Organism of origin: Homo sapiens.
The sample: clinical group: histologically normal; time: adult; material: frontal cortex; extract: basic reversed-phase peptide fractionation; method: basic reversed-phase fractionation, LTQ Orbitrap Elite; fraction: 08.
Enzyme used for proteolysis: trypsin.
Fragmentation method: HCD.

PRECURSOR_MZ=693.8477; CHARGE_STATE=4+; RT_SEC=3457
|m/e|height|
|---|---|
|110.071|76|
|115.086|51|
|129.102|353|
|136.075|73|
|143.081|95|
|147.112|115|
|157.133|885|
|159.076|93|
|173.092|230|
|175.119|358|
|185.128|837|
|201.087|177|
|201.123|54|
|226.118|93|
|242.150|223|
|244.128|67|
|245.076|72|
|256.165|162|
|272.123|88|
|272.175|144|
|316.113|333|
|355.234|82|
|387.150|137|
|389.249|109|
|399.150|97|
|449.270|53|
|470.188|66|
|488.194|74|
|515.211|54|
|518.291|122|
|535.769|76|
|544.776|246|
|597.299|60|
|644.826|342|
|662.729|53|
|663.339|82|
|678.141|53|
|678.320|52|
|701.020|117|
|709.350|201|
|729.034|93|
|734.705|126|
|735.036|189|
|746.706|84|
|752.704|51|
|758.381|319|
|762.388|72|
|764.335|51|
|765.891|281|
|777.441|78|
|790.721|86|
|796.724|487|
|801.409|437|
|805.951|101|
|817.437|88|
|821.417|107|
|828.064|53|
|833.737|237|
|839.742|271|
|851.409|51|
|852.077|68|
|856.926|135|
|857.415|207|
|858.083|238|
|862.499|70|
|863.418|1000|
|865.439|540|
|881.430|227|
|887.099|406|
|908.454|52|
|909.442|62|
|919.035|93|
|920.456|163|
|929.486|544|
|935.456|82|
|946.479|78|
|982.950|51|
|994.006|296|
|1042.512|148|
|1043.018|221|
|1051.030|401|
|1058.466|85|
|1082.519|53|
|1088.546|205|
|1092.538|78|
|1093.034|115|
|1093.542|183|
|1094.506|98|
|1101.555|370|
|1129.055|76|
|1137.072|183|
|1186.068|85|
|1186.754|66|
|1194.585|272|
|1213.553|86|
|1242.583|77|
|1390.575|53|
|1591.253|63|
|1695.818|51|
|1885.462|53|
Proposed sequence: LAAEDATNEKQALQ(deam)GEREGLEETLR
Reliability: 0.99
Modified residues: deamidation on Q14
Calculated monoisotopic mass: 2771.3573 Da
Mass error: +1.6 ppm
Matched intensity: 68%
Protein match: Neurofilament light polypeptide (NEFL, P07196)
Protein positions: 148-172
Organism: Homo sapiens
Order not shown by the fragments: G15-R17, G19-E21, T23-L24
Fragment ions: 115.086 = AA-28 internal; 143.081 = AA internal; 157.133 = a2; 173.092 = AT internal; 175.119 = y1; 185.128 = b2; 201.087 = AE internal; 245.076 = ED internal; 256.165 = b3; 272.123 = AAE internal; 316.113 = AED internal; 387.150 = AAED internal; 389.249 = y3; 518.291 = y4; 644.826 = y11(2+); 701.020 = y18(3+); 709.350 = y12(2+); 734.705 = y19(3+); 735.036 = y19(3+) iso1; 758.381 = y20(3+); 765.891 = y13(2+); 796.724 = y21(3+); 801.409 = y14(2+); 817.437 = y7; 839.742 = y22(3+); 856.926 = y15-17(2+); 863.418 = y23(3+); 865.439 = y15(2+); 887.099 = y24(3+); 929.486 = y16(2+); 946.479 = y8; 994.006 = y17(2+); 1042.512 = y18-17(2+); 1043.018 = y18-17(2+) iso1; 1051.030 = y18(2+); 1092.538 = y19-18(2+); 1093.034 = y19-17(2+); 1093.542 = y19-17(2+) iso1; 1101.555 = y19(2+); 1137.072 = y20(2+); 1186.068 = y21-17(2+); 1194.585 = y21(2+); 1242.583 = b12